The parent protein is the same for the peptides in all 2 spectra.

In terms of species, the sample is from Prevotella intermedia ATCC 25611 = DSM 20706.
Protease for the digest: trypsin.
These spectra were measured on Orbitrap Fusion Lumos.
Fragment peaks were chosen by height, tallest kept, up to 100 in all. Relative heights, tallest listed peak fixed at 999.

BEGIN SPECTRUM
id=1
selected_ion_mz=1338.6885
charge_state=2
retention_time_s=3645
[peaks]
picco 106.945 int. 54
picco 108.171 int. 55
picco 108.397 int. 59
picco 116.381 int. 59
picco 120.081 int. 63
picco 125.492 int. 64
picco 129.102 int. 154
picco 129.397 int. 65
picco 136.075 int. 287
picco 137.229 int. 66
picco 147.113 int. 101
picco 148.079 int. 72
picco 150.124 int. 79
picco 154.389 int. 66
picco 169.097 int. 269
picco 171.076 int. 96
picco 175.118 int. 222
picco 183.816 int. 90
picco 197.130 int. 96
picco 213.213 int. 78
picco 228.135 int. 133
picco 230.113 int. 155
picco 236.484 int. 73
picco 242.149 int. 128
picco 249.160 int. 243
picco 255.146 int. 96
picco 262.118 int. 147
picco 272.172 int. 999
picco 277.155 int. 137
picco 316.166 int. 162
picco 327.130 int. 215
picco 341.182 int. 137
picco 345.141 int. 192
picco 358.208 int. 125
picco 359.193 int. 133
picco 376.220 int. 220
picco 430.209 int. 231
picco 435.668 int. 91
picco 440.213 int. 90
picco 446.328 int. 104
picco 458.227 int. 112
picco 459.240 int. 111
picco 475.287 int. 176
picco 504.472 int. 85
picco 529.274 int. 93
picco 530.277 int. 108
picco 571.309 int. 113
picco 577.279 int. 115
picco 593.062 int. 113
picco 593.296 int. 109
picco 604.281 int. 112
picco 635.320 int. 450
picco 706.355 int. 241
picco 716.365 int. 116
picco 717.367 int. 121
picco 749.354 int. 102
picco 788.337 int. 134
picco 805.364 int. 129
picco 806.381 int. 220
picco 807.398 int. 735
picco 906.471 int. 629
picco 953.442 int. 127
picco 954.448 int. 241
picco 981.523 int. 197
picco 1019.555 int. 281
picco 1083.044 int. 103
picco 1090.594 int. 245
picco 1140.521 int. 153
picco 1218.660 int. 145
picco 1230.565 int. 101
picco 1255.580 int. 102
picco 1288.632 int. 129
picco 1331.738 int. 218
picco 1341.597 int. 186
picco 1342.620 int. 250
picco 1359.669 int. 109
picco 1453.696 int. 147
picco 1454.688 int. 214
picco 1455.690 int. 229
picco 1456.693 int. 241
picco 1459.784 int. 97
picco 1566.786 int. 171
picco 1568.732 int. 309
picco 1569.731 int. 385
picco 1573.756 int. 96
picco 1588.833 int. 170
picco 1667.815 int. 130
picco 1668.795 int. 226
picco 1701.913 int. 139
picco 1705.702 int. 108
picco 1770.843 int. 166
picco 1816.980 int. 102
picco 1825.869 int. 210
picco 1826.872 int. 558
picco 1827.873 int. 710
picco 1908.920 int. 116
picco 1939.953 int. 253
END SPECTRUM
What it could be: {"AVPAFNFNNLEQLQAIVTAC(cam)VQTK": "98%"}
Marked peaks: 120.08 = Imm-F; 129.10 = y1-H2O; 147.11 = y1; 316.17 = PAF internal; 358.21 = y3-H2O; 359.19 = y3-NH3; 376.22 = y3; 430.21 = PAFN internal; 475.29 = y4; 577.28 = PAFNF internal; 635.32 = y5; 706.36 = y6; 807.40 = y7; 906.47 = y8; 1019.56 = y9; 1090.59 = y10; 1218.66 = y11; 1331.74 = y12; 1459.78 = y13; 1588.83 = y14; 1701.91 = y15

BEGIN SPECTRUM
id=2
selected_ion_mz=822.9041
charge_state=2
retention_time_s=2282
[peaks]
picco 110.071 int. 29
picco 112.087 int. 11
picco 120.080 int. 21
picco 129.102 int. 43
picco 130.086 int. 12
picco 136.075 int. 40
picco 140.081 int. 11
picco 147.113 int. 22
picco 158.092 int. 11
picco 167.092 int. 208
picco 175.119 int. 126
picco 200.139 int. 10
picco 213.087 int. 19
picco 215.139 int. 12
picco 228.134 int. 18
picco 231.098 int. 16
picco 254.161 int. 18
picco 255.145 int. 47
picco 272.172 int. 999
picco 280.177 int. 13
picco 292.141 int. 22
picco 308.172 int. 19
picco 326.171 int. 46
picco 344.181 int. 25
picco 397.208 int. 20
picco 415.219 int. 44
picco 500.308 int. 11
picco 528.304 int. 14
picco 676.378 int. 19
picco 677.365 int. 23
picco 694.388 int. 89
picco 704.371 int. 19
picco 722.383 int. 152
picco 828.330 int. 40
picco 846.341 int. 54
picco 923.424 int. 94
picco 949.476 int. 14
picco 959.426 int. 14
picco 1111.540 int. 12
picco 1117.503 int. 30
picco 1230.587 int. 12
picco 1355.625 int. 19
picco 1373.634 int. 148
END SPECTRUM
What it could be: {"ETLALH(cam)PEYFDPR": "90%"}
Marked peaks: 110.07 = Imm-H; 112.09 = Imm-R-NH3; 120.08 = Imm-F; 136.08 = Imm-Y; 158.09 = y1-NH3; 175.12 = y1; 213.09 = b2-H2O; 215.14 = TL internal; 231.10 = b2; 254.16 = y2-H2O; 255.15 = y2-NH3; 272.17 = y2; 280.18 = LH(cam)-CO internal; 292.14 = H(cam)P internal; 308.17 = LH(cam) internal; 326.17 = b3-H2O; 344.18 = b3; 397.21 = b4-H2O; 415.22 = b4; 500.31 = a5; 528.30 = b5; 694.39 = a6; 704.37 = b6-H2O; 722.38 = b6; 923.42 = y7; 1111.54 = b9; 1117.50 = y8; 1230.59 = y9; 1355.63 = b11-H2O; 1373.63 = b11

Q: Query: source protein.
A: Fructose-1,6-bisphosphate aldolase, class II (fba, A0A2A6ECV4).

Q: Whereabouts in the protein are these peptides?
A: AVPAFNFNNLEQLQAIVTACVQTK (26-49), ETLALHPEYFDPR (293-305).

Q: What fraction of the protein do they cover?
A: That is 37 of 337 residues, so 11%.